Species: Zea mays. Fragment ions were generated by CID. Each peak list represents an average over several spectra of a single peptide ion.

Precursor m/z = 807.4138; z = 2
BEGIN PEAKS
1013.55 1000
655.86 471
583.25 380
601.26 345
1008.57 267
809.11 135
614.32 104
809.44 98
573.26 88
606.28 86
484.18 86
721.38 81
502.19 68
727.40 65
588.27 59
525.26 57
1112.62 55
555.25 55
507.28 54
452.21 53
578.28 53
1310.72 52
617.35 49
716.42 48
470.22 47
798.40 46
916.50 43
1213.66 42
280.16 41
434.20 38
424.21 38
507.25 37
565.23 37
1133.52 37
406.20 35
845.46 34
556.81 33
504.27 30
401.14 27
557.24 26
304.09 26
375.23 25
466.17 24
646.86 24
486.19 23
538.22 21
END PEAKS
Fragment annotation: 375.23 = y3; 504.27 = y4; 617.35 = y5; 716.42 = y6; 845.46 = y7; 916.50 = y8; 1013.55 = y9; 507.28 = y9^2; 1112.62 = y10; 556.81 = y10^2; 1213.66 = y11; 1310.72 = y12; 655.86 = y12^2; 721.38 = y13^2; 304.09 = b3; 401.14 = b4; 502.19 = b5; 601.26 = b6; 646.86 = y12-H2O^2; 484.18 = b5-H2O; 583.25 = b6-H2O; 573.26 = a6; 798.40 = precursor-H2O^2
Match: GDMPTVPAEVIESIR
Confidence in the match: 0.99
Other candidates: none found
Mods: none; Molecular formula: C69H116N18O24S; Residues the ladder does not order: G1-D2, S13-R15